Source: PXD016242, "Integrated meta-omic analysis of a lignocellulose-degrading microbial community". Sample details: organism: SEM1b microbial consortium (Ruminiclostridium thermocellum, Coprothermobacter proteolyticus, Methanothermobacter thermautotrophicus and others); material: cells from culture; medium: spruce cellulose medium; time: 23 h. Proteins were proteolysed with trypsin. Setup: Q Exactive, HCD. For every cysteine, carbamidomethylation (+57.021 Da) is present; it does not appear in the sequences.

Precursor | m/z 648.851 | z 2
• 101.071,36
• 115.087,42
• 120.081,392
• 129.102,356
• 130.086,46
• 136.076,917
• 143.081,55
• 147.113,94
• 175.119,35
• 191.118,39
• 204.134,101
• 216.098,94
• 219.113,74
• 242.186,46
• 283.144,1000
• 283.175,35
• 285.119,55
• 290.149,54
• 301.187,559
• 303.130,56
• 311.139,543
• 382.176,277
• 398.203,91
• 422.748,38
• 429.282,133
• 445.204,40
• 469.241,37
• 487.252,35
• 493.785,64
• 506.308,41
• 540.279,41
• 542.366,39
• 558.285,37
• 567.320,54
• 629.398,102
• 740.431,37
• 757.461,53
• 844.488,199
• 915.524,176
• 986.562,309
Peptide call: YFAASQSLKPGK, 0.99
Modifications: none; Chemical formula: C60H93N15O17; Theoretical neutral mass: 1295.6874 Da; Intensity explained: 94%; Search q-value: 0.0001; From protein: Extracellular solute-binding protein family 1 (Cst_c26520, L7VS50); Taxon: Thermoclostridium stercorarium; Neutral mass: 1295.687 Da
Annotation:
147.113: y1+ +K
204.134: y2+ +G
301.187: y3+ +P
429.282: y4+ +K
542.366: y5+ +L
629.398: y6+ +S
757.461: y7+ +Q
844.488: y8+ +S
422.748: y8++
915.524: y9+ +A
986.562: y10+ +A
493.785: y10++
567.320: y11++ +F
311.139: b2+ +YF
382.176: b3+ +A
129.102: y1-H2O+
130.086: y1-NH3+
283.175: y3-H2O+
740.431: y7-NH3+
283.144: a2+
115.087: int AA-CO
143.081: int AA
191.118: int FA-CO
216.098: int SQ
219.113: int FA
242.186: int LK
285.119: int SQS-H2O
290.149: int FAA
303.130: int SQS
101.071: immonium Q
120.081: immonium F
136.076: immonium Y